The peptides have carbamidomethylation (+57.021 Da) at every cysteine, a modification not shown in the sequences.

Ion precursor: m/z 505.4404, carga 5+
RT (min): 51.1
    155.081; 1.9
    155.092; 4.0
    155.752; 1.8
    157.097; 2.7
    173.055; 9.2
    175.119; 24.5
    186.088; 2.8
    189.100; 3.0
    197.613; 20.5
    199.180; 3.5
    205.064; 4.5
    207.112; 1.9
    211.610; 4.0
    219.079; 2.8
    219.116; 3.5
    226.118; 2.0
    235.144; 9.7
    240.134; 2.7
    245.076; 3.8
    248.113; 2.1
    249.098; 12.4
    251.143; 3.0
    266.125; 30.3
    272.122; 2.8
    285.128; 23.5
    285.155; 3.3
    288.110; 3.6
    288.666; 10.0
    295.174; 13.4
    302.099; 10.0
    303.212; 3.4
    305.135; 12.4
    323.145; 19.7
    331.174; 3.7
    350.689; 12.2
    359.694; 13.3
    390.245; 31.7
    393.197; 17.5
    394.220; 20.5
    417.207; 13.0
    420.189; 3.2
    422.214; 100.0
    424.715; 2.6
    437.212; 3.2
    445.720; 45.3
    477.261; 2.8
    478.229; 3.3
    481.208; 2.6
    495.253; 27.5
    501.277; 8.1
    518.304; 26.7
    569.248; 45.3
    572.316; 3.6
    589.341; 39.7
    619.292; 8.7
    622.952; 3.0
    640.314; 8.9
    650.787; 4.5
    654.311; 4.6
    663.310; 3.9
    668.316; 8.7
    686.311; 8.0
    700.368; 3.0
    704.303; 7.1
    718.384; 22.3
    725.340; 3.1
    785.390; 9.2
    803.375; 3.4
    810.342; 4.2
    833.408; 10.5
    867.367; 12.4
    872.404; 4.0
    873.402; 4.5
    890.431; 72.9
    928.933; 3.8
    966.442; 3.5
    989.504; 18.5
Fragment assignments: -
Ranked matches: unidentified
Precursor neutral mass: 2522.166 Da

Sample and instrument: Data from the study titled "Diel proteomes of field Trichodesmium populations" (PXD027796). Experimental condition: organism: Trichodesmium; material: colonies of mixed morphology; setting: open ocean surface, subtropical Atlantic; extract: SDS protein extract, tryptic digest. Protein cleavage by trypsin. The data come from Q Exactive HF.